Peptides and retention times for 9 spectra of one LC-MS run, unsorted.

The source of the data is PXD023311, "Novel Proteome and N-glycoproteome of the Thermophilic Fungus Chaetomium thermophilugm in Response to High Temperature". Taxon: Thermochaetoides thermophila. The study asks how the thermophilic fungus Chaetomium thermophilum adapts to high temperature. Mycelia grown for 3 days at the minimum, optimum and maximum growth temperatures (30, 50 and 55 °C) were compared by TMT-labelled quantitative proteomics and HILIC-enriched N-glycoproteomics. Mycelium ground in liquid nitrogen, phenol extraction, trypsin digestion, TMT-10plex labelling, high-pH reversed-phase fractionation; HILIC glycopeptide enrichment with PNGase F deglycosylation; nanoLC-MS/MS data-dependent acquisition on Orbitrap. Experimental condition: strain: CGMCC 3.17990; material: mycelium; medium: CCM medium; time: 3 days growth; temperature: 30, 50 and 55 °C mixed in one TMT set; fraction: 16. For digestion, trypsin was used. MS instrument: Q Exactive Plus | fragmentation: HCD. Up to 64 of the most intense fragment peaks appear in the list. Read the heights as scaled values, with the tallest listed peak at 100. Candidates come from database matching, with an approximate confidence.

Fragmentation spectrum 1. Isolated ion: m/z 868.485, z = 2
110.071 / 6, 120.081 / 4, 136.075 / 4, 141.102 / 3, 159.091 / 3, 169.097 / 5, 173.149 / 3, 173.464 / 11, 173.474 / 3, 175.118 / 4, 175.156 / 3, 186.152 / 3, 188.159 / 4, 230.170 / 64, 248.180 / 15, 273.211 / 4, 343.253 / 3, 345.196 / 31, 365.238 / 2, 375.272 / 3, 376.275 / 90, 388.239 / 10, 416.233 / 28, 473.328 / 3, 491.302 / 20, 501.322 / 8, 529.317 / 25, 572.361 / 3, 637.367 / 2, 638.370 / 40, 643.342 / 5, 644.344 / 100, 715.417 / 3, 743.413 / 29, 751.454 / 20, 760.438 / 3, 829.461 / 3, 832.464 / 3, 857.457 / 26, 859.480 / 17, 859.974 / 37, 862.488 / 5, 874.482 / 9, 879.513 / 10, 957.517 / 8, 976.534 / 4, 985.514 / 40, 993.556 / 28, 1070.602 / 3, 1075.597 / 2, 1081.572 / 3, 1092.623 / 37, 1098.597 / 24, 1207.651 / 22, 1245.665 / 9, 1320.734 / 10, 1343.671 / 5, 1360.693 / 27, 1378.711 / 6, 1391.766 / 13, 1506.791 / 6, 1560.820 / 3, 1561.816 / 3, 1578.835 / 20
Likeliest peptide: [+229.1629]-DALDVNQIFDK[+229.1629] (prob. 0.99)
What each peak is:
* 120.08 = imm(F)
* 230.17 = tag ion
* 345.20 = b1
* 376.28 = y1
* 388.24 = a2
* 416.23 = b2
* 491.30 = y2
* 501.32 = a3
* 529.32 = b3
* 638.37 = y3
* 644.34 = b4
* 715.42 = a5
* 743.41 = b5
* 751.45 = y4
* 829.46 = a6
* 857.46 = b6
* 859.48 = p-H2O++
* 859.97 = p-NH3++
* 862.49 = y5-NH3
* 879.51 = y5
* 957.52 = a7
* 976.53 = y6-NH3
* 985.51 = b7
* 993.56 = y6
* 1070.60 = a8
* 1075.60 = y7-NH3
* 1081.57 = b8-NH3
* 1092.62 = y7
* 1098.60 = b8
* 1207.65 = y8
* 1245.67 = b9
* 1320.73 = y9
* 1343.67 = b10-NH3
* 1360.69 = b10
* 1391.77 = y10
RT (min): 29.4

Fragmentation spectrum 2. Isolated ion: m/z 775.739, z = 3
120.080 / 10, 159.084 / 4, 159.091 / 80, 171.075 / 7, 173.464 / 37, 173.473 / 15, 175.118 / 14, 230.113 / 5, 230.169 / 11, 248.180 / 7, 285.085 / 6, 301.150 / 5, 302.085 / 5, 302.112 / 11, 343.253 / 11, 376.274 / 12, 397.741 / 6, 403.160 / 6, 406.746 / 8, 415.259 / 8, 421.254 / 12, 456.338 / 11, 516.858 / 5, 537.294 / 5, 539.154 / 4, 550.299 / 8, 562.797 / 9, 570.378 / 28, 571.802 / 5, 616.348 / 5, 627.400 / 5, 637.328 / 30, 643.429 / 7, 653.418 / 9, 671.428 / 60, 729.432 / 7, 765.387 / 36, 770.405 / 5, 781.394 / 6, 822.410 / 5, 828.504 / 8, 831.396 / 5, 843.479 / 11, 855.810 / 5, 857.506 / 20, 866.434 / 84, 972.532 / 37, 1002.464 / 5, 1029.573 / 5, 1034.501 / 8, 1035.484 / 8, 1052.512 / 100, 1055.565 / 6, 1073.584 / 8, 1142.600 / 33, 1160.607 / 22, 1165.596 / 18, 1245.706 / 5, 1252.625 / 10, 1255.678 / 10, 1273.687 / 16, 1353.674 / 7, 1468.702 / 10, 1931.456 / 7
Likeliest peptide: [+229.1629]-ILNTWDTSLWTQSEFVR (prob. 0.99)
What each peak is:
* 120.08 = imm(F)
* 159.09 = imm(W)
* 175.12 = y1
* 230.11 = TQ internal
* 230.17 = tag ion
* 302.11 = WD internal
* 343.25 = b1
* 403.16 = TWD internal
* 421.25 = y3
* 456.34 = b2
* 550.30 = y4
* 570.38 = b3
* 637.33 = y5
* 643.43 = a4
* 653.42 = b4-H2O
* 671.43 = b4
* 765.39 = y6
* 857.51 = b5
* 866.43 = y7
* 972.53 = b6
* 1034.50 = y8-H2O
* 1035.48 = y8-NH3
* 1052.51 = y8
* 1055.57 = b7-H2O
* 1073.58 = b7
* 1142.60 = b8-H2O
* 1160.61 = b8
* 1165.60 = y9
* 1245.71 = a9
* 1252.63 = y10
* 1255.68 = b9-H2O
* 1273.69 = b9
* 1353.67 = y11
* 1468.70 = y12
RT (min): 34.5

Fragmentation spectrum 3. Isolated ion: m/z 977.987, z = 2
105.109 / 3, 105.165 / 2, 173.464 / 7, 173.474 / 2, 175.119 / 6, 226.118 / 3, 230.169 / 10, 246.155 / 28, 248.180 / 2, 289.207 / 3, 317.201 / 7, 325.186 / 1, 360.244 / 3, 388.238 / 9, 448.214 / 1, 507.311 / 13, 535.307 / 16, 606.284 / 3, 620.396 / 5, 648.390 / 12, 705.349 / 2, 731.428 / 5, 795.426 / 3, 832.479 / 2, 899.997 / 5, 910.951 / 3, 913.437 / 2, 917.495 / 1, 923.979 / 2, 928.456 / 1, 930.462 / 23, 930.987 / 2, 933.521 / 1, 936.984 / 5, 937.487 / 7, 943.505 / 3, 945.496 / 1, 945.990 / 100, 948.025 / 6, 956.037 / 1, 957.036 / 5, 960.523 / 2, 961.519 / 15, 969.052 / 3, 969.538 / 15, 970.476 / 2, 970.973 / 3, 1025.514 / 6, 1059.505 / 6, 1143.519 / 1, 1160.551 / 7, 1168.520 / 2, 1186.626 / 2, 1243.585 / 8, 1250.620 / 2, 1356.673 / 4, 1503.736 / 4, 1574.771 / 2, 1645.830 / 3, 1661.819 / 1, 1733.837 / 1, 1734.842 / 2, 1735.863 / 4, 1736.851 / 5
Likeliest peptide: [+229.1629]-SAFLM[+15.9949]TEPQVASSDAR (prob. 0.99)
What each peak is:
* 175.12 = y1
* 230.17 = tag ion
* 246.16 = y2
* 289.21 = a1
* 317.20 = b1
* 325.19 = PQV internal
* 360.24 = a2
* 388.24 = b2
* 448.21 = y4
* 507.31 = a3
* 535.31 = b3
* 606.28 = y6
* 620.40 = a4
* 648.39 = b4
* 705.35 = y7
* 731.43 = b5-CH4SO
* 795.43 = b5
* 832.48 = b6-CH4SO
* 913.44 = y9-NH3
* 930.46 = y9
* 945.99 = p-CH4SO++
* 961.52 = b7-CH4SO
* 1025.51 = b7
* 1059.51 = y10
* 1143.52 = y11-NH3
* 1160.55 = y11
* 1186.63 = b9-CH4SO
* 1243.59 = y12-CH4SO
* 1250.62 = b9
* 1356.67 = y13-CH4SO
* 1503.74 = y14-CH4SO
* 1574.77 = y15-CH4SO
* 1645.83 = b14-CH4SO
RT (min): 19.5

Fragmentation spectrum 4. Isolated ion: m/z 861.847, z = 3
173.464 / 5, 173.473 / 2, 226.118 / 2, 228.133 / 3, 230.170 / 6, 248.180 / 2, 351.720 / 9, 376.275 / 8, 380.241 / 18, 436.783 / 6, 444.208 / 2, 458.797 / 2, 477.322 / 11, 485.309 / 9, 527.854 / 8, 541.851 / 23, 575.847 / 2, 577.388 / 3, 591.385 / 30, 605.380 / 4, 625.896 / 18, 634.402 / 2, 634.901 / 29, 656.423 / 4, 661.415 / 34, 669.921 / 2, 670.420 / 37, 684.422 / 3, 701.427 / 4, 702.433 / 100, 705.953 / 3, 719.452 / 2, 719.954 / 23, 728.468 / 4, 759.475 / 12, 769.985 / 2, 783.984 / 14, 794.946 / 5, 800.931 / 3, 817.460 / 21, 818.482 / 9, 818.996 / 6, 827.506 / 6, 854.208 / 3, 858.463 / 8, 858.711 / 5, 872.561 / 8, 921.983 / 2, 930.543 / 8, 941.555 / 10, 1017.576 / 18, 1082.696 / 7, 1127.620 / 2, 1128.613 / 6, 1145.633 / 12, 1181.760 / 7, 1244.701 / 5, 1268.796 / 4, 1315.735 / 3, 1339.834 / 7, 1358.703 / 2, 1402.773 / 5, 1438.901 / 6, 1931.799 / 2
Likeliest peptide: [+229.1629]-K[+229.1629]GDLPIVSAVQSLDPQTK[+229.1629] (prob. 0.99)
What each peak is:
* 226.12 = PQ internal
* 228.13 = VQ internal
* 230.17 = tag ion
* 351.72 = y4++
* 376.28 = y1
* 380.24 = b3++
* 436.78 = b4++
* 444.21 = QSLD internal
* 477.32 = y2
* 485.31 = b5++
* 541.85 = b6++
* 591.39 = b7++
* 605.38 = y3
* 625.90 = b8-H2O++
* 634.90 = b8++
* 661.42 = b9-H2O++
* 670.42 = b9++
* 684.42 = y4-H2O
* 702.43 = y4
* 719.95 = b10++
* 759.48 = b3
* 783.98 = b11++
* 817.46 = y5
* 827.51 = b12++
* 872.56 = b4
* 930.54 = y6
* 941.56 = b14++
* 1017.58 = y7
* 1082.70 = b6
* 1127.62 = y8-H2O
* 1128.61 = y8-NH3
* 1145.63 = y8
* 1181.76 = b7
* 1244.70 = y9
* 1268.80 = b8
* 1315.74 = y10
* 1339.83 = b9
* 1402.77 = y11
* 1438.90 = b10
RT (min): 30.3

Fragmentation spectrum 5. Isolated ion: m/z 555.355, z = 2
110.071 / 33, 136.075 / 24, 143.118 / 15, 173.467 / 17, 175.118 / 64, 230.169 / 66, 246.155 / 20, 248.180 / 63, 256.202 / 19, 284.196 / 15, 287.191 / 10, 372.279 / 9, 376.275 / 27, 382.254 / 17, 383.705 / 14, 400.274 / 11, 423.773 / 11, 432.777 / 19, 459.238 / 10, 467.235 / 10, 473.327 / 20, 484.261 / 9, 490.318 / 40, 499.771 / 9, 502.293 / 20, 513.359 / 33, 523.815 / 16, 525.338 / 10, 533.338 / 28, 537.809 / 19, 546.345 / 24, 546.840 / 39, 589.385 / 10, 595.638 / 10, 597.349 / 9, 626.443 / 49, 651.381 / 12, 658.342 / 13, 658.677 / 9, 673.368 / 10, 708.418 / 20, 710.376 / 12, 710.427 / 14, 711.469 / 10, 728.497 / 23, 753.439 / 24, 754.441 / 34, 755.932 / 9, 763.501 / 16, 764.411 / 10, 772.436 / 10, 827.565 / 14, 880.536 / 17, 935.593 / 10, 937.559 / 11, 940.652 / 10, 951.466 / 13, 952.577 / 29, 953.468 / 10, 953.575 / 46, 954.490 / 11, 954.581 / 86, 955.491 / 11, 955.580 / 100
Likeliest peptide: [+229.1629]-GILIHTAR (prob. 0.99)
What each peak is:
* 110.07 = imm(H)
* 175.12 = y1
* 230.17 = tag ion
* 246.16 = y2
* 287.19 = b1
* 372.28 = a2
* 382.25 = b5++
* 400.27 = b2
* 423.77 = b6-H2O++
* 432.78 = b6++
* 467.24 = y4-NH3
* 484.26 = y4
* 513.36 = b3
* 546.35 = p-H2O++
* 546.84 = p-NH3++
* 597.35 = y5
* 626.44 = b4
* 710.43 = y6
* 763.50 = b5
* 935.59 = b7
RT (min): 13.2

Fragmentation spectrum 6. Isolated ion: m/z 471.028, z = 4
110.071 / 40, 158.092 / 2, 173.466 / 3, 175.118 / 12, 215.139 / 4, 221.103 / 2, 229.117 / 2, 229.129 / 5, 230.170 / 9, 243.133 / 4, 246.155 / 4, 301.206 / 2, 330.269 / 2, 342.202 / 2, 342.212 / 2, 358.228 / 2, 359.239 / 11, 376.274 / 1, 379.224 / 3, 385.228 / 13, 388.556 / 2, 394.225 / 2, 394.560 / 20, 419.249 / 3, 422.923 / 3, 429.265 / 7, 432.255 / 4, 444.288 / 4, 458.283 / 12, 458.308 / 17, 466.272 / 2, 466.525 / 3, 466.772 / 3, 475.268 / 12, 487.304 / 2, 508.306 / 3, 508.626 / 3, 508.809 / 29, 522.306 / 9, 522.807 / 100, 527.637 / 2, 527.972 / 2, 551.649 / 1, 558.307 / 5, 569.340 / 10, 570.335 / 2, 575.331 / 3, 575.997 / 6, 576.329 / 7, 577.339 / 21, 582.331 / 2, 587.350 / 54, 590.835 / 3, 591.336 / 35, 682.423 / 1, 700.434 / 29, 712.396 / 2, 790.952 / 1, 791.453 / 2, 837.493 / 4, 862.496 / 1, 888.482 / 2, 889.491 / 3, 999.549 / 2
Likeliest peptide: [+229.1629]-AGAEK[+229.1629]EHLEVLAR (prob. 0.99)
What each peak is:
* 110.07 = imm(H)
* 158.09 = y1-NH3
* 175.12 = y1
* 215.14 = LE-CO internal
* 229.12 = EV internal
* 229.13 = y2-NH3
* 230.17 = tag ion
* 243.13 = LE internal
* 246.16 = y2
* 301.21 = b1
* 342.20 = LEV internal
* 342.21 = y3-NH3
* 358.23 = b2
* 359.24 = y3
* 394.56 = b7+++
* 419.25 = y7++
* 429.27 = b3
* 432.26 = b8+++
* 458.28 = b5++
* 458.31 = y4
* 466.53 = p-H2O++++
* 466.77 = p-NH3++++
* 475.27 = b9+++
* 487.30 = EK[+229.1629] internal
* 508.63 = y11+++
* 522.81 = b6++
* 527.64 = y12+++
* 527.97 = y12+++ 13C
* 558.31 = b4
* 569.34 = y5-H2O
* 582.33 = b7-H2O++
* 587.35 = y5
* 591.34 = b7++
* 682.42 = y6-H2O
* 700.43 = y6
* 712.40 = b9++
* 790.95 = y12++
* 791.45 = y12++ 13C
* 837.49 = y7
RT (min): 15.3

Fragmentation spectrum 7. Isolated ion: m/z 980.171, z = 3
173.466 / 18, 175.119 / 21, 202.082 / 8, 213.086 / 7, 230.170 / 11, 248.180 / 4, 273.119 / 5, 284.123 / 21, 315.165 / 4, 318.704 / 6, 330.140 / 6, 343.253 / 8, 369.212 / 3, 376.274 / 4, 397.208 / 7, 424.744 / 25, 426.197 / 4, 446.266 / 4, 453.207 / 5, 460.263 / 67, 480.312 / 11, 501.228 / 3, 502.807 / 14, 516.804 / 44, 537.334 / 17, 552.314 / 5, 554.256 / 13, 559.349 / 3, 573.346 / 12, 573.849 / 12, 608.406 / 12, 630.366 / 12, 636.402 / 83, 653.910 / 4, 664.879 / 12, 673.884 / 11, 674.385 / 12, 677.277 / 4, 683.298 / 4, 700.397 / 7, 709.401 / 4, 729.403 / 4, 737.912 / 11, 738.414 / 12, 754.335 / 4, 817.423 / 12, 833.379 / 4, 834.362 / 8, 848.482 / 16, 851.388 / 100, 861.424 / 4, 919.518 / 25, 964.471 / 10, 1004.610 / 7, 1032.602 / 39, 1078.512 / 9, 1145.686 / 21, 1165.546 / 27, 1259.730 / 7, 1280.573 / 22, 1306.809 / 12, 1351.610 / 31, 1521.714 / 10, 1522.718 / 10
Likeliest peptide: [+229.1629]-IHGVPDALINSAGIADSNIPAETYDR (prob. 0.99)
What each peak is:
* 175.12 = y1
* 202.08 = NS internal
* 213.09 = PD internal
* 230.17 = tag ion
* 273.12 = y2-NH3
* 284.12 = PDA internal
* 315.17 = INS internal
* 318.70 = b4++
* 330.14 = NSAG internal
* 343.25 = b1
* 397.21 = PDAL internal
* 424.74 = b6++
* 426.20 = y7++
* 453.21 = y3
* 460.26 = b7++
* 480.31 = b2
* 516.80 = b8++
* 537.33 = b3
* 554.26 = y4
* 573.35 = b9++
* 573.85 = b9++ 13C
* 608.41 = a4
* 630.37 = b10++
* 636.40 = b4
* 664.88 = b11-H2O++
* 673.88 = b11++
* 674.39 = b11++ 13C
* 677.28 = PAETYD internal
* 683.30 = y5
* 700.40 = b12-H2O++
* 709.40 = b12++
* 729.40 = b13-NH3++
* 737.91 = b13++
* 738.41 = b13++ 13C
* 754.34 = y6
* 833.38 = y7-H2O
* 834.36 = y7-NH3
* 848.48 = b6
* 851.39 = y7
* 919.52 = b7
* 964.47 = y8
* 1004.61 = a8
* 1032.60 = b8
* 1078.51 = y9
* 1145.69 = b9
* 1165.55 = y10
* 1259.73 = b10
* 1280.57 = y11
* 1351.61 = y12
* 1521.71 = y14
* 1522.72 = y14 13C
RT (min): 26.5

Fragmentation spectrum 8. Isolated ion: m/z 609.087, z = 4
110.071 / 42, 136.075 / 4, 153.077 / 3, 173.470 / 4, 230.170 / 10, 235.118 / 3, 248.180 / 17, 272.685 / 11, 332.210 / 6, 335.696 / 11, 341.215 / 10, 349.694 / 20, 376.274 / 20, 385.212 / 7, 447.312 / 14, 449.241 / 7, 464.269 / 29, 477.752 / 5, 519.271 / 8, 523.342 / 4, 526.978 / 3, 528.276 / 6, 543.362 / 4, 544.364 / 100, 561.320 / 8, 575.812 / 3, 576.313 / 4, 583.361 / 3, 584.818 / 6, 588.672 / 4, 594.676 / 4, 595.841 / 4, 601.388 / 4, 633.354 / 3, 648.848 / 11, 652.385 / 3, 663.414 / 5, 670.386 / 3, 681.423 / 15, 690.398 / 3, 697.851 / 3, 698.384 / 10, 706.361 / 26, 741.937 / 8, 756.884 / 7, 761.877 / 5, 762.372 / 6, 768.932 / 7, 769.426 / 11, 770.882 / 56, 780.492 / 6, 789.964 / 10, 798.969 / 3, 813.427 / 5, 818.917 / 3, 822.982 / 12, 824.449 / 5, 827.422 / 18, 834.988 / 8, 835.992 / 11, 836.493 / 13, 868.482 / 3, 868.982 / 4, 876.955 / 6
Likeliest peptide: [+229.1629]-AYPHAQGTLQDEIVHPAK[+229.1629] (prob. 0.99)
What each peak is:
* 110.07 = imm(H)
* 136.08 = imm(Y)
* 230.17 = tag ion
* 235.12 = PH internal
* 272.69 = y3++
* 341.22 = y4++
* 349.69 = b4++
* 376.27 = y1
* 385.21 = b5++
* 447.31 = y2
* 449.24 = b6++
* 464.27 = b2
* 477.75 = b7++
* 519.27 = b8-H2O++
* 528.28 = b8++
* 544.36 = y3
* 561.32 = b3
* 575.81 = b9-H2O++
* 576.31 = b9-H2O++ 13C
* 584.82 = b9++
* 633.35 = y9++
* 648.85 = b10++
* 663.41 = y4-H2O
* 670.39 = a4
* 681.42 = y4
* 697.85 = b11-NH3++
* 698.38 = b4
* 706.36 = b11++
* 761.88 = b12-H2O++
* 762.37 = b12-NH3++
* 768.93 = y12++
* 770.88 = b12++
* 780.49 = y5
* 818.92 = b13-NH3++
* 824.45 = y13-NH3++
* 827.42 = b13++
* 868.48 = y14++
* 868.98 = y14++ 13C
* 876.96 = b14++
RT (min): 16.5

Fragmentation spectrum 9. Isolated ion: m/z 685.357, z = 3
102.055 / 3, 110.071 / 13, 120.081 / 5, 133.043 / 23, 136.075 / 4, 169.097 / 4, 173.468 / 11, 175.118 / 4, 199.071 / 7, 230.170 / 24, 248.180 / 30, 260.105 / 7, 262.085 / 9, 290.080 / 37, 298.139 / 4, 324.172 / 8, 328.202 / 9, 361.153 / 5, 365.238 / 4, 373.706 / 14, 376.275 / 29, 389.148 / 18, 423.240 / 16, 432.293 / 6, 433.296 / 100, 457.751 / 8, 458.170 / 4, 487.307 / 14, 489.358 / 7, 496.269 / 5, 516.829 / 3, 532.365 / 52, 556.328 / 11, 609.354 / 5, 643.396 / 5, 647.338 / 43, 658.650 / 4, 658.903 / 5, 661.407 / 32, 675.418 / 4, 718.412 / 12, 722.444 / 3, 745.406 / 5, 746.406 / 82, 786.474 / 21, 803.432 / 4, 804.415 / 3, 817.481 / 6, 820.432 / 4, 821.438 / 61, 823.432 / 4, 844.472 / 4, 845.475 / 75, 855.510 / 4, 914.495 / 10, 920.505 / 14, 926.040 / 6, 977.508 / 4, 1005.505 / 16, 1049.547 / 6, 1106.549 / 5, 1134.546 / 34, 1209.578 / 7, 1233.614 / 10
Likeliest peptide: [+229.1629]-GTVC[+57.0215]VVC[+57.0215]EVC[+57.0215]EVGK[+229.1629] (prob. 0.90)
What each peak is:
* 102.06 = imm(E)
* 133.04 = imm(C(cam))
* 230.17 = tag ion
* 260.11 = VC[+57.0215] internal
* 262.09 = C[+57.0215]E-CO internal
* 290.08 = C[+57.0215]E internal
* 361.15 = TVC[+57.0215] internal
* 376.28 = y1
* 389.15 = VC[+57.0215]E internal
* 433.30 = y2
* 487.31 = b3
* 532.37 = y3
* 643.40 = y4-H2O
* 647.34 = b4
* 661.41 = y4
* 718.41 = a5
* 746.41 = b5
* 803.43 = y5-H2O
* 804.42 = y5-NH3
* 817.48 = a6
* 821.44 = y5
* 845.48 = b6
* 920.51 = y6
* 977.51 = a7
* 1005.51 = b7
* 1049.55 = y7
* 1106.55 = a8
* 1134.55 = b8
* 1209.58 = y8
* 1233.61 = b9
RT (min): 23.0